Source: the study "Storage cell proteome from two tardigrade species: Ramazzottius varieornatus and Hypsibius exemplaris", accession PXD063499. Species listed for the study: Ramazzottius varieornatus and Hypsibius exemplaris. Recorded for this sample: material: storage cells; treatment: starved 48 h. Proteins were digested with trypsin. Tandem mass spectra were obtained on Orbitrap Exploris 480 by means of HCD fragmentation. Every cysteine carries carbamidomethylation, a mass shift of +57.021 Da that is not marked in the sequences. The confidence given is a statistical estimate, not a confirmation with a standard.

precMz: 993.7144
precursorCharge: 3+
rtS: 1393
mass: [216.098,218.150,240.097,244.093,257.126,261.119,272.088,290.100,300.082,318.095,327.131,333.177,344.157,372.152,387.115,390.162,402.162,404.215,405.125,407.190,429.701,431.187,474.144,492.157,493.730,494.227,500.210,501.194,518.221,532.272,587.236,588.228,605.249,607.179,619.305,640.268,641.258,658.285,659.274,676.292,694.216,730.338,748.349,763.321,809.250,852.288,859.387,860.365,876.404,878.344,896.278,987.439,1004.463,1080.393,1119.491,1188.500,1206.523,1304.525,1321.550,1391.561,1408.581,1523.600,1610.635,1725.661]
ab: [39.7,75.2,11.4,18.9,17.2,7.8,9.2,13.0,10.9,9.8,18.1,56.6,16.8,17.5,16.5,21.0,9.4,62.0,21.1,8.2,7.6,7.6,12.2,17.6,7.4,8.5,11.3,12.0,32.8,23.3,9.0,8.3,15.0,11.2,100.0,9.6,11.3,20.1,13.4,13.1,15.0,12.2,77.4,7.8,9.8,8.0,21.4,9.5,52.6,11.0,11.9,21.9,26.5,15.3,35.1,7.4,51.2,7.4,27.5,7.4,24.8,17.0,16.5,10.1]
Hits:
1) SSSQQSASDSDSSDSDSDSDQQESQADAK | high, 99%
Intensity explained: 82%
Backbone bonds with an ion: 21 of 28
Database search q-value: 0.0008
Organism: Ramazzottius varieornatus
Precursor neutral mass: 2978.121 Da
Fragment matches:
* 216.10 = internal-SQ
* 218.15 = y2
* 244.09 = b3-H2O
* 257.13 = internal-QQ
* 272.09 = internal-SDS-H2O
* 290.10 = internal-SDS
* 300.08 = internal-DSD-H2O
* 318.10 = internal-DSD
* 333.18 = y3
* 344.16 = internal-SQQ
* 372.15 = b4-H2O
* 390.16 = b4
* 402.16 = internal-SQAD
* 404.22 = y4
* 405.13 = internal-SDSD
* 429.70 = y8-H2O^2
* 431.19 = internal-SSQQ
* 493.73 = y9-H2O^2
* 494.23 = y9-NH3^2
* 500.21 = b5-H2O
* 501.19 = b5-NH3
* 518.22 = b5
* 532.27 = y5
* 587.24 = b6-H2O
* 588.23 = b6-NH3
* 605.25 = b6
* 619.31 = y6
* 676.29 = b7
* 730.34 = y7-H2O
* 748.35 = y7
* 763.32 = b8
* 859.39 = y8-NH3
* 876.40 = y8
* 878.34 = b9
* 987.44 = y9-NH3
* 1004.46 = y9
* 1119.49 = y10
* 1206.52 = y11
* 1304.53 = y12-NH3
* 1321.55 = y12
* 1391.56 = y13-NH3
* 1408.58 = y13
* 1523.60 = y14
* 1610.64 = y15
* 1725.66 = y16